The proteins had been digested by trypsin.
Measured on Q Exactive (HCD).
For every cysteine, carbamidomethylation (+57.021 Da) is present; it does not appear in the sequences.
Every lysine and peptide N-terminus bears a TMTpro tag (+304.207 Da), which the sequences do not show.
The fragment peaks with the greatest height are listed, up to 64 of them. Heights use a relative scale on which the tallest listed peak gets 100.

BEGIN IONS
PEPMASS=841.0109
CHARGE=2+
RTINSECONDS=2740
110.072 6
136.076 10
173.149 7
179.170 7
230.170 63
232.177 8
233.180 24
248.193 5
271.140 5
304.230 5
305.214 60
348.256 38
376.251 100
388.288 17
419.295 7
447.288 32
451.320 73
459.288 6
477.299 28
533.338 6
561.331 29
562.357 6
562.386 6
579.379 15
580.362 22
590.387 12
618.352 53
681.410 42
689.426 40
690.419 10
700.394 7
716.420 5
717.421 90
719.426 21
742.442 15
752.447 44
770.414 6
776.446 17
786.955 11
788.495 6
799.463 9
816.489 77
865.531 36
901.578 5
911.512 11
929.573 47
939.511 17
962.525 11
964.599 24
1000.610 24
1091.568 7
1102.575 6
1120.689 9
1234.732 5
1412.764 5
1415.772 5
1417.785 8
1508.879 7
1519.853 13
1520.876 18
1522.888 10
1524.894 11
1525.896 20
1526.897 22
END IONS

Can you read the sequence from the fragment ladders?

The precursor m/z of 841.0109 at charge 2+ translates to a neutral mass of 1680.007 Da.

y ladder (C-terminus first), start = water + proton (19.018):
y1 451.320: +432.302 = K(+304.21)
y2 580.362: +129.042 = E
y3 681.410: +101.048 = T
y4 752.447: +71.037 = A
y5 865.531: +113.084 = L/I
y6 964.599: +99.068 = V
y 1120.689: +156.090 = a gap consistent with R, or G + V
y 1234.732: +114.043 = N
Taking the last y ion from MH+ leaves 446.28 = perhaps A + A, after taking off the terminal +304.21

In the b series, reading runs from the N-terminus and begins at a proton (1.007):
b1 376.251: +375.244 = A with the terminal +304.21
b2 447.288: +71.037 = A
b3 561.331: +114.043 = N
b4 618.352: +57.021 = G
b5 717.421: +99.069 = V
b6 816.489: +99.068 = V
b7 929.573: +113.084 = L/I
b8 1000.610: +71.037 = A
Spacing between the final b ion and MH+ minus water: 662.39 = residues not identified by this step

AANGVVLATEK, calculated mass 1680.007 Da, is the peptide that was matched. Note that the steps do not separate L from I.

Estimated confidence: 0.99
Assigned peaks:
ion	m/z
y1	451.320
y2	580.362
y3	681.410
y4	752.447
y5	865.531
y6	964.599
y8	1120.689
y9	1234.732
b1	376.251
b2	447.288
b3	561.331
b4	618.352
b5	717.421
b6	816.489
b7	929.573
b8	1000.610
y2-H2O	562.357
b5-NH3	700.394
b6-NH3	799.463
a1	348.256
a2	419.295
a3	533.338
a5	689.426
a6	788.495
a7	901.578
internal NGV	271.140
intact tag	305.214
Another precursor seems to contribute: ATIEGYYQK/2 at m/z 840.98, with b2 477.299, y2 579.379, b3 590.387, b4 719.426, y3 742.442, b5 776.446, b6 939.511, y5 962.525, y6 1091.568, b7 1102.575